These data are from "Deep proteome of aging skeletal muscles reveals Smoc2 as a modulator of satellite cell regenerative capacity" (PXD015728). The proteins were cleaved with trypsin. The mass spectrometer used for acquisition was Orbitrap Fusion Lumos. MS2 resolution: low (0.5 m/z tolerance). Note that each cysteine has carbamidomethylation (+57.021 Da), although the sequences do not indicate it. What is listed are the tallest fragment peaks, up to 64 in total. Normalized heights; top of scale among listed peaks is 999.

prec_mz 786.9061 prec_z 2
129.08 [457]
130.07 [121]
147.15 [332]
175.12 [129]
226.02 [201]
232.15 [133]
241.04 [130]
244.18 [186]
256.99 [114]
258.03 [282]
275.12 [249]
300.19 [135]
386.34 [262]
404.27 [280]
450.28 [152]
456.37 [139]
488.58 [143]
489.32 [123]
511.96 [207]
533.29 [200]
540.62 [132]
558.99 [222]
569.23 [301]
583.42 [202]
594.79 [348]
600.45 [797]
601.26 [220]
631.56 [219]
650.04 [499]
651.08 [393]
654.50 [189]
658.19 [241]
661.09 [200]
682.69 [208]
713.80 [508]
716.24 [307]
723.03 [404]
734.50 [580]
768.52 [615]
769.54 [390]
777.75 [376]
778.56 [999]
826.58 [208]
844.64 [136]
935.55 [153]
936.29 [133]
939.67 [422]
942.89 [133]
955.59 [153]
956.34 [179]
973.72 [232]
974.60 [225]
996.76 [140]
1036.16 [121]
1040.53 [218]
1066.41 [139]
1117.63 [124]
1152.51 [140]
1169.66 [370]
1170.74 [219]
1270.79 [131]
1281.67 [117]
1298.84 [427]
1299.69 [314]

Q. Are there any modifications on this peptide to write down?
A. The answer is no.

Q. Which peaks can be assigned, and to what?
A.
  147.15 y1
  275.12 y2
  404.27 y3
  533.29 y4
  973.72 y8
  600.45 b5
  826.58 b7
  939.67 b8
  1040.53 b9
  1169.66 b10
  1298.84 b11
  650.04 b11++
  386.34 y3-H2O
  955.59 y8-H2O
  583.42 b5-NH3
  1152.51 b10-NH3
  1281.67 b11-NH3
  129.08 a1 or y1-H2O
  777.75 p-H2O++
  601.26 b5 13C
  1170.74 b10 13C
  1299.69 b11 13C

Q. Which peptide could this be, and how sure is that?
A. RMSPKPELTEEQK
Match confidence: 99%